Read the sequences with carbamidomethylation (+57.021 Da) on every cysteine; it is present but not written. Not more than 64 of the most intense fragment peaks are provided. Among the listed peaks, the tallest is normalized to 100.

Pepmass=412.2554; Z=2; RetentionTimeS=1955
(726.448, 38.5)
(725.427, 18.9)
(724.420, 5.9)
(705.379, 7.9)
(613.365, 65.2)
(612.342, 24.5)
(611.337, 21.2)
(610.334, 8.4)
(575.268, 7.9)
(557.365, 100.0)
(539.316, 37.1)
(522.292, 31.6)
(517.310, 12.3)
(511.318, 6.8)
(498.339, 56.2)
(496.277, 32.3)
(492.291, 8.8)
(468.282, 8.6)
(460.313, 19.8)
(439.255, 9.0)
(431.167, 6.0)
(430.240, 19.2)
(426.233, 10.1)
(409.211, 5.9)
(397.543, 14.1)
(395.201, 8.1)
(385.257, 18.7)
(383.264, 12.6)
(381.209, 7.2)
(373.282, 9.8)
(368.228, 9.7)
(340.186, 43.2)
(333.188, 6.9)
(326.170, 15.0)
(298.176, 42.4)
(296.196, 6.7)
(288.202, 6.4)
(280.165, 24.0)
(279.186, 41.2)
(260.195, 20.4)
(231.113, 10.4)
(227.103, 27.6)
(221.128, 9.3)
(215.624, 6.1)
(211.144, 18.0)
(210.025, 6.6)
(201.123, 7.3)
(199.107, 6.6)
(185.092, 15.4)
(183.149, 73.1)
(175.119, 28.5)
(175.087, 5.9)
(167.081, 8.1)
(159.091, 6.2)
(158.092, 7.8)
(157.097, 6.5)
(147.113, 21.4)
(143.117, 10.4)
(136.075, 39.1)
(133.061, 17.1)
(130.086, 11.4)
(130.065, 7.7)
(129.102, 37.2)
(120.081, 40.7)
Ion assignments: 158.092 is y1-NH3, 175.119 is y1, 183.149 is a2, 211.144 is b2, 288.202 is y2, 298.176 is a3, 326.170 is b3, 368.228 is y3-NH3, 385.257 is y3, 439.255 is b4, 498.339 is y4, 613.365 is y5, 726.448 is y6
Peptide matches: {"PLDLPIR": 0.99}
Formula: C38H66N10O10 | Calculated monoisotopic mass: 822.4963 Da | Explained intensity: 30% | Bonds covered: 6 of 6 | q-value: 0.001 | Taxon: Arabidopsis thaliana | Measured neutral mass: 822.496 Da | Order taken from the database: none

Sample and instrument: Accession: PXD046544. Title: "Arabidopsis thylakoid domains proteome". Material from Arabidopsis thaliana was analysed. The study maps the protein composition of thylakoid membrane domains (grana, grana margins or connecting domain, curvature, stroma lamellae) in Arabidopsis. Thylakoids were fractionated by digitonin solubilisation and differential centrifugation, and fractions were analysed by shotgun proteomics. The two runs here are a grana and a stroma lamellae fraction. Recorded for this sample: strain: Col-0; genotype: wild type; material: thylakoid stroma lamellae fraction. Digested with trypsin. The peptide ions were fragmented by HCD; the mass spectrometer was Q Exactive.